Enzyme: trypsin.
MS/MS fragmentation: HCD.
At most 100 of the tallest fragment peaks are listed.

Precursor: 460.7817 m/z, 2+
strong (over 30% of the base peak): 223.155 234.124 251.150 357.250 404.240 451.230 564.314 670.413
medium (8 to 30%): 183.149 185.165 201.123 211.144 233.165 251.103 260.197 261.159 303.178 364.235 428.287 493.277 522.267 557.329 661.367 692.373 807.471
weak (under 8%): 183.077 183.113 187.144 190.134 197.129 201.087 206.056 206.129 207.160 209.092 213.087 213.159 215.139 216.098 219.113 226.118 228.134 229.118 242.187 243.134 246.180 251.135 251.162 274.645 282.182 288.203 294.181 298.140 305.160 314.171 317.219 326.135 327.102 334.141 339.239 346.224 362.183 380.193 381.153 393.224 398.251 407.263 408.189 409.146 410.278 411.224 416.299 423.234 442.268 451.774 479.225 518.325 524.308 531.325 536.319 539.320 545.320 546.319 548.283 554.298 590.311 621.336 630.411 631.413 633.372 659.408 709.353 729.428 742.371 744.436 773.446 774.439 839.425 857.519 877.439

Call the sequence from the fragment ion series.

Converting the precursor at m/z 460.7817 (2+) to neutral mass gives 919.549 Da.

y series, C-terminal end first, starting from the mass of water plus a proton (19.018):
y2 260.197: +241.179 = a mass that would fit K + L/I
y3 357.250: +97.053 = P
y4 428.287: +71.037 = A
y5 557.329: +129.042 = E
y6 670.413: +113.084 = L/I
y7 807.471: +137.058 = H
Remainder from the last y ion to MH+: 113.09 = L/I

From the N-terminus, the b series, with one proton (1.007) as its origin:
b2 251.150: +250.143 = a mass that would fit H + L/I
b3 364.235: +113.085 = L/I
b4 493.277: +129.042 = E
b5 564.314: +71.037 = A
b6 661.367: +97.053 = P
The last b ion falls 241.18 short of MH+ minus water, which corresponds to a mass that would fit K + L/I

Together the steps give LHLEAP{241.179}, with each open stretch written as its mass. L stands for leucine or isoleucine, which have the same mass.

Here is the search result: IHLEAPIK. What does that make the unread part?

IK weighs 241.179, for the gap of 241.179.
The whole peptide comes to 919.549 Da, against 919.549 measured.

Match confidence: 0.99
Annotated peaks: 251.150: b2+, 404.240: y7++, 670.413: y6+, 357.250: y3+, 564.314: b5+, 451.230: int HLEA, 223.155: a2+, 428.287: y4+, 557.329: y5+, 661.367: b6+, 183.149: int PI-CO, 364.235: b3+, 260.197: y2+, 807.471: y7+, 211.144: int PI, 493.277: b4+, 633.372: a6+, 380.193: int HLE, 362.183: int HLE-H2O, 243.134: int LE, 215.139: int LE-CO, 539.320: y5-H2O+, 411.224: int LEAP, 201.087: int EA, 314.171: int LEA, 410.278: y4-H2O+, 536.319: a5+, 298.140: int EAP, 339.239: y3-H2O+, 282.182: int API, 346.224: b3-H2O+, 451.774: parent-H2O++, 183.077: int EA-H2O, 242.187: y2-H2O+
Probable second peptide in the scan: EVAVEAFR [z=2] - 229.118: b2+, 393.224: y3+, 522.267: y4+, 621.336: y5+, 692.373: y6+